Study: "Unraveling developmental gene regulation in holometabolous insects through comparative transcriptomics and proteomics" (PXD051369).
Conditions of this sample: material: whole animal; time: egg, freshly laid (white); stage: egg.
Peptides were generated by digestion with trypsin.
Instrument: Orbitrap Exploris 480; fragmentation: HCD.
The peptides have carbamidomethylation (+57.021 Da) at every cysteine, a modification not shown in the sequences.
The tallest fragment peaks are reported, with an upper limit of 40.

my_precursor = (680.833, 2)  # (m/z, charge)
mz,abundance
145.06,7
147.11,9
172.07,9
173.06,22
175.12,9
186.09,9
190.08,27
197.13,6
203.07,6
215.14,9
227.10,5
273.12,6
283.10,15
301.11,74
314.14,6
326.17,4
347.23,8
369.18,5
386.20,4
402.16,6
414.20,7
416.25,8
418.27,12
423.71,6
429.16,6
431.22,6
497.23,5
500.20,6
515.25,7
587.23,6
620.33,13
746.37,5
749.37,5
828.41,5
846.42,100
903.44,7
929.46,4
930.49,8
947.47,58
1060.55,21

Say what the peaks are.
y1 +K	147.11
y3 +SL	347.23
y4 +A	418.27
y6 +SD	620.33
y7 +E	749.37
y8 +P	846.42
y8²⁺	423.71
y9 +T	947.47
y10 +I	1060.55
b2 +DG	173.06
b3 +Q	301.11
b4 +I	414.20
b5 +T	515.25
y8-H2O	828.41
y9-H2O	929.46
b3-H2O	283.10
b5-H2O	497.23
a2	145.06
a3	273.12
a4	386.20
internal GQ	186.09
internal IT-H2O	197.13
internal SD	203.07
internal IT	215.14
internal PE	227.10
internal PES	314.14
internal PESD	429.16
internal PESDA	500.20
internal PESDAS	587.23

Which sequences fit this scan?
DGQITPESDASLK (confidence 99%)

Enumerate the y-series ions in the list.
y1, y3, y4, y6, y7, y8, y9 and y10.

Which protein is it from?
ATP synthase subunit alpha (692926, Q2F5T3), residues 527 to 539.